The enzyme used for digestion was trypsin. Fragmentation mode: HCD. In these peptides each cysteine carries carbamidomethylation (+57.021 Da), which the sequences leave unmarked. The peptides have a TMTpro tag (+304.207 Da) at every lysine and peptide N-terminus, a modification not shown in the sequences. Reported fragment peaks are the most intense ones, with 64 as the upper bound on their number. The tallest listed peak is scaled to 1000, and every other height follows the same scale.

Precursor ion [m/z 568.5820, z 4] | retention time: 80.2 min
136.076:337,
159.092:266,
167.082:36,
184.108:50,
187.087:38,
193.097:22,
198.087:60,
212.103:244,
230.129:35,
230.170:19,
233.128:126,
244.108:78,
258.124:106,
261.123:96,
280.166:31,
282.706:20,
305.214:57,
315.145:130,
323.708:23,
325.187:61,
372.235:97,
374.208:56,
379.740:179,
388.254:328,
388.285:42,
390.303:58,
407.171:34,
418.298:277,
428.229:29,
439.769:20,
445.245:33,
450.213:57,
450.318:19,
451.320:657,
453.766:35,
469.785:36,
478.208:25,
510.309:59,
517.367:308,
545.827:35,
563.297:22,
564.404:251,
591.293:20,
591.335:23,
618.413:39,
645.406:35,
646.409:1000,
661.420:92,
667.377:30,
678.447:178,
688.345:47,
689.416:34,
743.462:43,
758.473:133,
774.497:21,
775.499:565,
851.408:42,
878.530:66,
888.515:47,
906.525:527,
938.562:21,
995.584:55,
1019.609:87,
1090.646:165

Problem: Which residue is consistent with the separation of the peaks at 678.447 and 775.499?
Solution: Here the gap is 97.052, a match for proline (P) with its residue mass of 97.053.

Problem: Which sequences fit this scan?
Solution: {"IVEPYIAWGYPNLK": 0.99}

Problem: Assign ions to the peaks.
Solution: 451.320 (y1) | 564.404 (y2) | 282.706 (y2++) | 678.447 (y3) | 775.499 (y4) | 388.254 (y4++) | 938.562 (y5) | 469.785 (y5++) | 995.584 (y6) | 591.335 (y7++) | 418.298 (b1) | 517.367 (b2) | 646.409 (b3) | 743.462 (b4) | 906.525 (b5) | 1019.609 (b6) | 1090.646 (b7) | 661.420 (y3-NH3) | 758.473 (y4-NH3) | 379.740 (y4-NH3++) | 888.515 (b5-H2O) | 390.303 (a1) | 618.413 (a3) | 878.530 (a5) | 184.108 (int(PN-CO)) | 212.103 (int(PN)) | 230.129 (int(AW-CO)) | 233.128 (int(PY-CO)) | 244.108 (int(WG)) | 258.124 (int(AW)) | 261.123 (int(PY)) | 315.145 (int(AWG)) | 325.187 (int(PNL)) | 374.208 (int(PYI)) | 407.171 (int(WGY)) | 428.229 (int(IAWG)) | 445.245 (int(PYIA)) | 478.208 (int(AWGY)) | 688.345 (int(PYIAWG)) | 136.076 (imm Y) | 159.092 (imm W) | 305.214 (cleaved tag)

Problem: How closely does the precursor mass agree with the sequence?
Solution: Referenced to the computed m/z of 568.5813, the error is +1.3 ppm.